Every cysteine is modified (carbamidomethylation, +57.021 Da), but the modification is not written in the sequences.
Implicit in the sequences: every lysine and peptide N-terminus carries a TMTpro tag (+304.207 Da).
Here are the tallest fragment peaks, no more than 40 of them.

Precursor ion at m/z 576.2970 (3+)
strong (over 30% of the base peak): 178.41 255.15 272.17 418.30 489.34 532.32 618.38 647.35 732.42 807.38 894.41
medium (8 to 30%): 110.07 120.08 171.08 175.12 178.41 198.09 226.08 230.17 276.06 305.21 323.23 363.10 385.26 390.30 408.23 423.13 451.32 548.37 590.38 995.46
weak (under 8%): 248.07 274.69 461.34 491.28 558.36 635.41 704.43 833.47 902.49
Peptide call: LAENTSCDFLPR
Certainty: 0.99
Close rivals: none found
PTMs: only the fixed ones | Elemental formula: C68[13C]7H120N18[15N]2O24S | Error: +0.6 ppm | Backbone bonds with an ion: 11 of 11 | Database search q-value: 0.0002 | Precursor neutral mass: 1725.869 Da | Stretches of unproven order: none
Identified fragments:
- b3, 618.38
- b2, 489.34
- b1, 418.30
- y4, 532.32
- y6, 807.38
- y2, 272.17
- y5, 647.35
- b4, 732.42
- y7, 894.41
- y2-17, 255.15
- y3, 385.26
- y1, 175.12
- imm(F), 120.08
- a1, 390.30
- intact tag, 305.21
- int(CD), 276.06
- int(CDF), 423.13
- a3, 590.38
- y8, 995.46
- int(SCD), 363.10
- b5, 833.47
- b6-18, 902.49
- int(SC), 248.07
- a4, 704.43
- a2, 461.34

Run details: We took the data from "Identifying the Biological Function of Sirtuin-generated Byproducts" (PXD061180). The specimen is from Homo sapiens. Digestion of the proteins employed trypsin. Instrument = Orbitrap Fusion Lumos; fragmentation = HCD.